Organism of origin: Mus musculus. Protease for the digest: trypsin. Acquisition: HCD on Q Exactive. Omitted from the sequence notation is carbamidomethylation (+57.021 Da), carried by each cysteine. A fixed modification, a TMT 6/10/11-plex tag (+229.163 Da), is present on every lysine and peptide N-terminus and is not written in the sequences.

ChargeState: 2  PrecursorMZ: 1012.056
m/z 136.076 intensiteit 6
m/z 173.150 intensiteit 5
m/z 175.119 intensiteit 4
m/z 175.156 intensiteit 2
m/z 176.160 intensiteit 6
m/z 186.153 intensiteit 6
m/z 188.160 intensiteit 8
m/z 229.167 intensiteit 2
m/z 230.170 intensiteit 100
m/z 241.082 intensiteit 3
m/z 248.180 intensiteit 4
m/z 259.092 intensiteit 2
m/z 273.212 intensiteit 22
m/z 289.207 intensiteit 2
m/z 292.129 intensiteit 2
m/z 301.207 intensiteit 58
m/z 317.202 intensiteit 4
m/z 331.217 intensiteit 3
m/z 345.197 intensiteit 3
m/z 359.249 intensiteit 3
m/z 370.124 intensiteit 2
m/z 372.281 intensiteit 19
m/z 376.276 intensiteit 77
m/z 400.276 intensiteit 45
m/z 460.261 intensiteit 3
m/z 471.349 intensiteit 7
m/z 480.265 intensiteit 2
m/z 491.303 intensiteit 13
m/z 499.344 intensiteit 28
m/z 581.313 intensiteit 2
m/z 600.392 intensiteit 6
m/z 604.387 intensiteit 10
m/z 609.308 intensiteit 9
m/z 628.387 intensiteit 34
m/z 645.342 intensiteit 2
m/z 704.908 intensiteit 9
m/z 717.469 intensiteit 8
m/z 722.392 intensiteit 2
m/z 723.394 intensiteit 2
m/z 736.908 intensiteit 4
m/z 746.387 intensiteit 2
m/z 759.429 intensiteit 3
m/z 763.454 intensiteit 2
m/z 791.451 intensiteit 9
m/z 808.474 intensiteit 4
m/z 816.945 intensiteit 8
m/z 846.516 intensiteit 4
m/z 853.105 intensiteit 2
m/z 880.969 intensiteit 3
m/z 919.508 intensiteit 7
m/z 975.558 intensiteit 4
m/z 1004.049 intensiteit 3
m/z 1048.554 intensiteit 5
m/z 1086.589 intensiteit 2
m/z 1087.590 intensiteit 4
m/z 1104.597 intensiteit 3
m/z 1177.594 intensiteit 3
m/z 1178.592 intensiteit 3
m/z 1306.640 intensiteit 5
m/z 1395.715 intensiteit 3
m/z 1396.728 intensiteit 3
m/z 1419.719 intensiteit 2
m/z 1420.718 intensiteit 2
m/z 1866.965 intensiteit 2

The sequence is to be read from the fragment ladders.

The precursor, m/z 1012.056 with charge state 2+, has neutral mass 2022.097 Da.

y ions read from the C-terminal end; the starting point is water plus a proton (19.018):
y1 376.276: +357.258 = K(+229.16)
y2 491.303: +115.027 = D
y3 604.387: +113.084 = L/I
y4 717.469: +113.082 = L/I
y5 846.516: +129.047 = E
y6 975.558: +129.042 = E
y7 1104.597: +129.039 = E
y9 1395.715: +291.118 = possibly Q + Y (order not shown)
MH+ - last y ion: 627.39 = a gap, left open

Start at 1.007 (a proton) and follow the b series from the N-terminus:
b1 301.207: +300.200 = A with the terminal +229.16
b2 400.276: +99.069 = V
b3 499.344: +99.068 = V
b4 628.387: +129.043 = E
b5 791.451: +163.064 = Y
b6 919.508: +128.057 = Q
b7 1048.554: +129.046 = E
b8 1177.594: +129.040 = E
b9 1306.640: +129.046 = E
b10 1419.719: +113.079 = L/I
From the last b ion up to MH+ less water: 585.38 = a gap, left open

Answer: the peptide is AVVEYQEEELLDK, with calculated mass 2022.093 Da. Telling L from I takes more than these masses.

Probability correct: 0.99
Ion assignments: 376.276 (y1 +K), 491.303 (y2 +D), 604.387 (y3 +L), 717.469 (y4 +L), 846.516 (y5 +E), 975.558 (y6 +E), 1104.597 (y7 +E), 1395.715 (y9 +YQ), 301.207 (b1 +A), 400.276 (b2 +V), 499.344 (b3 +V), 628.387 (b4 +E), 791.451 (b5 +Y), 919.508 (b6 +Q), 1048.554 (b7 +E), 1177.594 (b8 +E), 1306.640 (b9 +E), 1419.719 (b10 +L), 359.249 (y1-17), 1086.589 (y7-18), 273.212 (a1), 372.281 (a2), 471.349 (a3), 600.392 (a4), 763.454 (a5), 241.082 (internal EE-18), 259.092 (internal EE), 292.129 (internal YQ), 136.076 (immonium Y), 230.170 (intact tag), 1178.592 (b8 isotope), 1396.728 (y9 isotope), 1420.718 (b10 isotope)